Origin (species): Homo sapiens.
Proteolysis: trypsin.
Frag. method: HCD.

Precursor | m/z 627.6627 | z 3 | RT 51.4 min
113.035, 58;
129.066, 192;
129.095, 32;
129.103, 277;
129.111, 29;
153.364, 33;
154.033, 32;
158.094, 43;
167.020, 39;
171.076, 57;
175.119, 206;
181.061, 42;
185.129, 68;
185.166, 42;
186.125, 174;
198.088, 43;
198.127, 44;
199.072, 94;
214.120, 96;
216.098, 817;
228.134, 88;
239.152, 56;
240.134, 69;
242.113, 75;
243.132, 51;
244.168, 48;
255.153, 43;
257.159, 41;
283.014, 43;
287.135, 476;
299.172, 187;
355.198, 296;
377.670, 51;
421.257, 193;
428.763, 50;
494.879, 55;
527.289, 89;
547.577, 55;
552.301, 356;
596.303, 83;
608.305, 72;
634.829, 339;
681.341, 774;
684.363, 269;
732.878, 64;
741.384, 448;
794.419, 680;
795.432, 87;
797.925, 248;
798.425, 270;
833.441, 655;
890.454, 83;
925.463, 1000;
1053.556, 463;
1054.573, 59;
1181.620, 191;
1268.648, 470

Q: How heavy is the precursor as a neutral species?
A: Take the m/z, subtract 1.00728, multiply what remains by 3, and you get 1879.966 Da.

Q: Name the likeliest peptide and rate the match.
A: TNALNVSQKMIEMFVR [very strong]

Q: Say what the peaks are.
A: y1 at 175.119 | y3 at 421.257 | y4 at 552.301 | y5 at 681.341 | y6 at 794.419 | y7 at 925.463 | y8 at 1053.556 | y8²⁺ at 527.289 | y9 at 1181.620 | y10 at 1268.648 | y10²⁺ at 634.829 | y11²⁺ at 684.363 | y12²⁺ at 741.384 | y13²⁺ at 797.925 | y14²⁺ at 833.441 | b2 at 216.098 | b3 at 287.135 | y1-NH3 at 158.094 | y2-NH3 at 257.159 | y12-NH3²⁺ at 732.878 | b2-H2O at 198.088 | b2-NH3 at 199.072 | b6-NH3 at 596.303 | AL internal at 185.129 | NV-CO internal at 186.125 | NV internal at 214.120 | LN internal at 228.134 | IE internal at 243.132 | NAL internal at 299.172 | y13²⁺+i at 798.425

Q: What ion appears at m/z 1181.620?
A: m/z 1181.620 = y9; the last 9 residues (QKMIEMFVR), charge 1+.

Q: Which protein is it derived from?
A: BRISC and BRCA1-A complex member 1 (BABAM1, Q9NWV8), residues 118 to 133.

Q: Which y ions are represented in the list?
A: y1, y3, y4, y5, y6, y7, y8, y9, y10, y11, y12, y13 and y14.

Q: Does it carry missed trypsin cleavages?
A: Yes: after K9 (1 in all).